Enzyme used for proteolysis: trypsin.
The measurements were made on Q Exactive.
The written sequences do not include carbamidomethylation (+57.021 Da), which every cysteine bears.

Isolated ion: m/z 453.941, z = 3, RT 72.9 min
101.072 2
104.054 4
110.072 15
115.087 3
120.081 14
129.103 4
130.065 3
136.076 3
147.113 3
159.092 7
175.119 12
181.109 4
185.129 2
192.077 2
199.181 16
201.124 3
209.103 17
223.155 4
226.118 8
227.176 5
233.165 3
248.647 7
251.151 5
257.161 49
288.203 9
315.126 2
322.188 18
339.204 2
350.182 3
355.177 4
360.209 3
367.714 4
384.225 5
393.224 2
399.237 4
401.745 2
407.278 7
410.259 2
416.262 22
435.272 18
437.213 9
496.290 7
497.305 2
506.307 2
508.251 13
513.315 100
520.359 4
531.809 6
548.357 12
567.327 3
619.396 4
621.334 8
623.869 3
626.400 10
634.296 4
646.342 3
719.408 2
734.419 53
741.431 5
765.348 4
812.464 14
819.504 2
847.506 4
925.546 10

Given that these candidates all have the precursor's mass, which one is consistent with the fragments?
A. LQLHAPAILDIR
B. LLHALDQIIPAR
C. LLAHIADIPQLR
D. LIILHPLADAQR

Pick C, LLAHIADIPQLR.

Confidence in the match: 99%
Fragment ions: y1 = 175.12, y2 = 288.20, y3 = 416.26, y4 = 513.32, y4^2 = 257.16, y5 = 626.40, y6 = 741.43, y7 = 812.46, y8 = 925.55, y9^2 = 531.81, y10^2 = 567.33, y11^2 = 623.87, b2 = 227.18, b4 = 435.27, b5 = 548.36, b6 = 619.40, b7 = 734.42, b7^2 = 367.71, b8 = 847.51, y3-17 = 399.24, y4-17 = 496.29, y4-17^2 = 248.65, a2 = 199.18, a4 = 407.28, a5 = 520.36, internal AH-28 = 181.11, internal LA = 185.13, internal AH = 209.10, internal HI-28 = 223.16, internal PQ = 226.12, internal HI = 251.15, internal LAH = 322.19, internal IPQ = 339.20, internal AHIA = 393.22, internal HIAD = 437.21, immonium Q = 101.07, immonium H = 110.07